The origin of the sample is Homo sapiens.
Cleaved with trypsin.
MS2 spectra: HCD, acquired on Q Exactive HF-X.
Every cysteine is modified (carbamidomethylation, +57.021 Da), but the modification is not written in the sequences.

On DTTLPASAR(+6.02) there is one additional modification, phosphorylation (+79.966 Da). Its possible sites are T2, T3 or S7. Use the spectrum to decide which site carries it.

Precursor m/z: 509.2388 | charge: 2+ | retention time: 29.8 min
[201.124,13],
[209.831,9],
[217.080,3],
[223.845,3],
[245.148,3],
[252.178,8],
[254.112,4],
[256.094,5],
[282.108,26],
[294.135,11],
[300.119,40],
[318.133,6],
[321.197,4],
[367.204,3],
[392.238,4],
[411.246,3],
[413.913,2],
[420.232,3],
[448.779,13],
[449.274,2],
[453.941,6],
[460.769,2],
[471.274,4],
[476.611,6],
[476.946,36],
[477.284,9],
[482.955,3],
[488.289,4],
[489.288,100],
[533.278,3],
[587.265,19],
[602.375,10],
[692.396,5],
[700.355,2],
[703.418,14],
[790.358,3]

Site assignment: S7 (DTTLPAS(+79.97)AR(+6.02)). Looking at y5^2 at 294.135, b3 at 318.133 and y5 at 587.265, the match is with S7, not with T3. Checked against y5^2 at 294.135, b3 at 318.133 and y5 at 587.265: S7 fits, no fit for T2.

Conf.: 99%
Fragment ions: b2 at 217.080; y5-H3PO4^2 at 245.148; y2 at 252.178; y5^2 at 294.135; b3-H2O at 300.119; b3 at 318.133; y3-H3PO4 at 321.197; y4-H3PO4 at 392.238; y5-H3PO4 at 489.288; y5 at 587.265; y6-H3PO4 at 602.375; y6 at 700.355; y7-H3PO4 at 703.418